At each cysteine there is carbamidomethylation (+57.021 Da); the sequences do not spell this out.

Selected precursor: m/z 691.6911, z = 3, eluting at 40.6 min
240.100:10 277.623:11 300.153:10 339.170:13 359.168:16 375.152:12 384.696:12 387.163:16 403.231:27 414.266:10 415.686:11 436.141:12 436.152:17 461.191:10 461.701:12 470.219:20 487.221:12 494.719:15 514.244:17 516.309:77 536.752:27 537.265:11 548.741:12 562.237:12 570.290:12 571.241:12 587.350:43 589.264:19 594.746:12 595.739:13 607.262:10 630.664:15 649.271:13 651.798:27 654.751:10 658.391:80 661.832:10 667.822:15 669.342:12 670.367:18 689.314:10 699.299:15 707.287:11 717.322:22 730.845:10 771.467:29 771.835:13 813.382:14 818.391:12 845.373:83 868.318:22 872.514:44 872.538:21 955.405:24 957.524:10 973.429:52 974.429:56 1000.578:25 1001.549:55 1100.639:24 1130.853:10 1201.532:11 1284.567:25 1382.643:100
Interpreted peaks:
y3: 403.231
y4: 516.309
y5: 587.350
y6: 658.391
y7: 771.467
y8: 872.514
y9: 1001.549
y10: 1100.639
b4: 387.163
b6: 589.264
b7: 717.322
b8: 845.373
b9: 973.429
b11: 1201.532
y12-NH3++: 670.367
b6-H2O: 571.241
b7-H2O: 699.299
b9-H2O: 955.405
b12-H2O: 1284.567
a4: 359.168
b9 isotope: 974.429
Candidate: NQGSTTQQQVETLAAIVER
Posterior probability: 99%
Close rivals: none close
Modifications: none; Chemical formula: C85H145N27O33; Precursor error: +0.8 ppm; Matched intensity: 53%; Protein: Hydroxymethylglutaryl-CoA lyase (CCNA_00500, A0A0H3C5J6); Order taken from the database: N1-S4, V17-R19

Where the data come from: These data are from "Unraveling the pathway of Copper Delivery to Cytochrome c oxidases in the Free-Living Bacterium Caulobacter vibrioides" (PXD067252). The origin of the sample is Caulobacter vibrioides NA1000. Experimental condition: strain: NA1000; material: whole cells. The protein sample was treated with trypsin for digestion. Instrument: timsTOF Pro.